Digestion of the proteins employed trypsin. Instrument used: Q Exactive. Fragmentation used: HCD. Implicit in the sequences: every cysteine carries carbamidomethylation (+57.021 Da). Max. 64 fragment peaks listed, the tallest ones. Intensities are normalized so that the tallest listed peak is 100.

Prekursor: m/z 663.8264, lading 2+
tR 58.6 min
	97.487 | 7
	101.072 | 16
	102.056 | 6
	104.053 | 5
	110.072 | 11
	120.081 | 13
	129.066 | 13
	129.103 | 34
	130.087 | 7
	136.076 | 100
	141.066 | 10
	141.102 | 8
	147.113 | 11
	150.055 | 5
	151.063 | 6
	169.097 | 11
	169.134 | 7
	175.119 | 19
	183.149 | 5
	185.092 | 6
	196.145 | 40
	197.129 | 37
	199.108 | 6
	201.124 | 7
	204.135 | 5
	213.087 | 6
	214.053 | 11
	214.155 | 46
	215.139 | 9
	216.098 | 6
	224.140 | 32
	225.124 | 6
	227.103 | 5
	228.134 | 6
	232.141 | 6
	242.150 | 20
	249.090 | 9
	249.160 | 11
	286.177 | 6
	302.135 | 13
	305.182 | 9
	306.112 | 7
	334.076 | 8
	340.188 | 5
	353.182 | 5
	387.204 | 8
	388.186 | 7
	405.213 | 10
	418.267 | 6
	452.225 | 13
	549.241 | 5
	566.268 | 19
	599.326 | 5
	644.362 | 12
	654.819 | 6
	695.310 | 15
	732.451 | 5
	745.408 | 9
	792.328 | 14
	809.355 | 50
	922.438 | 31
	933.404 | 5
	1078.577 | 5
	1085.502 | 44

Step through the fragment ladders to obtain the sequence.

The 2+ precursor at m/z 663.8264 corresponds to a neutral mass of 1325.638 Da.

y series, read from the C-terminus, starting from water plus a proton (19.018):
y1 175.119: +156.101 = R
y2 232.141: +57.022 = G
y4 452.225: +220.084 = a gap that fits G + Y (order open)
y5 566.268: +114.043 = N
y6 695.310: +129.042 = E
y7 809.355: +114.045 = N
y8 922.438: +113.083 = L/I
y9 1085.502: +163.064 = Y
Whole peptide (MH+) minus the last y ion: 241.14 = a gap that fits L/I + Q (order open)

From the N-terminus, the b series, with one proton (1.007) as its origin:
b2 242.150: +241.143 = a gap that fits L/I + Q (order open)
b3 405.213: +163.063 = Y

Together the steps give <241.143>YLNEN<220.084>GR, with each open stretch written as its mass. L stands for leucine or isoleucine, which have the same mass.

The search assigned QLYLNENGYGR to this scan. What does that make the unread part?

Gap 241.143 -> QL (241.143)
Gap 220.084 -> GY (220.085)
The peptide's calculated mass is 1325.636 Da.

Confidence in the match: 99%
Peak labels:
- 101.072: a1
- 102.056: immonium E
- 136.076: immonium Y
- 175.119: y1
- 214.155: a2
- 224.140: b2-H2O
- 225.124: b2-NH3
- 228.134: LN internal
- 232.141: y2
- 242.150: b2
- 387.204: b3-H2O
- 388.186: b3-NH3
- 405.213: b3
- 452.225: y4
- 549.241: y5-NH3
- 566.268: y5
- 654.819: precursor-H2O^2
- 695.310: y6
- 792.328: y7-NH3
- 809.355: y7
- 922.438: y8
- 1085.502: y9